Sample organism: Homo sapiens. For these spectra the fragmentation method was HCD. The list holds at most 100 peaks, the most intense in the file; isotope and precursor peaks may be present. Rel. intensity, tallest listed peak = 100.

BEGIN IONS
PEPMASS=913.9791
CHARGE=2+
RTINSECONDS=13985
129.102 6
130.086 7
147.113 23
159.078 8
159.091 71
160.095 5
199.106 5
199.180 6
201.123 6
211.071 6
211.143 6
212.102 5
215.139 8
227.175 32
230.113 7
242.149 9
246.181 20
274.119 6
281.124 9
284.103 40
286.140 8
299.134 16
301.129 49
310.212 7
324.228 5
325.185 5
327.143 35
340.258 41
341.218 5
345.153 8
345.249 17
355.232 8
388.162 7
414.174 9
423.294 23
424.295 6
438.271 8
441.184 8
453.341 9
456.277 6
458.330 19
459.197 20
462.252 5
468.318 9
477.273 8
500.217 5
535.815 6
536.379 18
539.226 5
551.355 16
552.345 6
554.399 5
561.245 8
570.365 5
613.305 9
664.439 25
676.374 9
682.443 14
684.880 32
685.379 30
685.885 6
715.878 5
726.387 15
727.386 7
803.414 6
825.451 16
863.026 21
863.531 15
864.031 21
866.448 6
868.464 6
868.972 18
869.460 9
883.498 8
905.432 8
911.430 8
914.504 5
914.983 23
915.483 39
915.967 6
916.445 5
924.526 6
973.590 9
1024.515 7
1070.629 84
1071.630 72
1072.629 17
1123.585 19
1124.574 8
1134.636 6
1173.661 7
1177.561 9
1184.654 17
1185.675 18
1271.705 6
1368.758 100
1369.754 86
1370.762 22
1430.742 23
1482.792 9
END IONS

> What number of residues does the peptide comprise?
Number of residues: 16.

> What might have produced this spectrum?
ASWNPSNPEC[+57.0215]LLLVVK
Confidence in the match: secure

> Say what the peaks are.
* 147.113 = y1
* 246.181 = y2
* 345.249 = y3
* 458.330 = y4
* 973.590 = y8
* 1070.629 = y9
* 535.815 = y9++
* 1184.654 = y10
* 1271.705 = y11
* 1368.758 = y12
* 684.880 = y12++
* 1482.792 = y13
* 159.078 = b2
* 345.153 = b3
* 459.197 = b4
* 129.102 = y1-H2O
* 130.086 = y1-NH3
* 554.399 = y5-NH3
* 676.374 = y12-NH3++
* 869.460 = y15-H2O++
* 327.143 = b3-H2O
* 441.184 = b4-H2O
* 539.226 = b5-NH3
* 281.124 = NPS-H2O internal
* 299.134 = NPS internal
* 340.258 = LLL internal
* 388.162 = SWN internal
* 500.217 = PEC[+57.0215]L internal
* 726.387 = PEC[+57.0215]LLL internal
* 159.091 = immonium W
* 160.095 = immonium W isotope
* 685.379 = y12++ isotope
* 685.885 = y12++ 2nd isotope
* 727.386 = PEC[+57.0215]LLL internal isotope
* 1071.630 = y9 isotope
* 1072.629 = y9 2nd isotope
* 1369.754 = y12 isotope
* 1370.762 = y12 2nd isotope

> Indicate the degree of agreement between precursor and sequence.
The theoretical m/z is 913.9771, which gives an error of +2.2 ppm.

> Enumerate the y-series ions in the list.
y1, y2, y3, y4, y8, y9, y10, y11, y12 and y13.